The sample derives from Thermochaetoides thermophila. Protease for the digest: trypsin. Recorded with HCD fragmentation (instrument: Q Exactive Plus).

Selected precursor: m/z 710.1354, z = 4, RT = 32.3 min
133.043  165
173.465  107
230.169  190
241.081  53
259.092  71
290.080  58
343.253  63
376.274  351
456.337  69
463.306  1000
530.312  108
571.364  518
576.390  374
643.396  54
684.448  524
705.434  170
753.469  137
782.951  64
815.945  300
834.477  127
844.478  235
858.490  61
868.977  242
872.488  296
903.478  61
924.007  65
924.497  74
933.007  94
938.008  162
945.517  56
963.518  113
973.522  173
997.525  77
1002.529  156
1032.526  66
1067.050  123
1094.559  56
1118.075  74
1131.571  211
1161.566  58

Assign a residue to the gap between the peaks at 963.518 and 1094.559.
The observed gap, 131.041, agrees with the residue mass of methionine (M), 131.040.

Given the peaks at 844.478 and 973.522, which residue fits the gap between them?
Gap 129.044: glutamate (E), residue mass 129.043.

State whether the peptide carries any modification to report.
Reportable modification: yes; a TMT 6/10/11-plex tag on the N-terminus, carbamidomethylation on C5, a TMT 6/10/11-plex tag on K10 and a TMT 6/10/11-plex tag on K18.

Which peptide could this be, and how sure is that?
(tmt)-IIDIC(cam)EQGDK(tmt)LMEEELSK(tmt)
How sure: very high

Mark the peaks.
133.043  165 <C(cam) immonium>
173.465  107 <unassigned>
230.169  190 <whole tag>
241.081  53 <internal EE-H2O>
259.092  71 <internal EE>
290.080  58 <internal C(cam)E>
343.253  63 <b_1+>
376.274  351 <y_1+>
456.337  69 <b_2+>
463.306  1000 <y_2+>
530.312  108 <internal GDK(tmt)>
571.364  518 <b_3+>
576.390  374 <y_3+>
643.396  54 <internal GDK(tmt)L>
684.448  524 <b_4+>
705.434  170 <y_4+>
753.469  137 <unassigned>
782.951  64 <y_9++>
815.945  300 <b_10++>
834.477  127 <y_5+>
844.478  235 <b_5+>
858.490  61 <unassigned>
868.977  242 <y_11++>
872.488  296 <b_11++>
903.478  61 <unassigned>
924.007  65 <y_12-H2O++>
924.497  74 <y_12-NH3++>
933.007  94 <y_12++>
938.008  162 <b_12++>
945.517  56 <unassigned>
963.518  113 <y_6+>
973.522  173 <b_6+>
997.525  77 <y_13++>
1002.529  156 <b_13++>
1032.526  66 <unassigned>
1067.050  123 <b_14++>
1094.559  56 <y_7+>
1118.075  74 <unassigned>
1131.571  211 <b_15++>
1161.566  58 <unassigned>

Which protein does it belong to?
Putative curved DNA-binding protein (CTHT_0023380, G0S4S7, Chaetomium thermophilum), residues 45 to 62.

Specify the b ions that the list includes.
b1, b2, b3, b4, b5, b6, b10, b11, b12, b13, b14 and b15.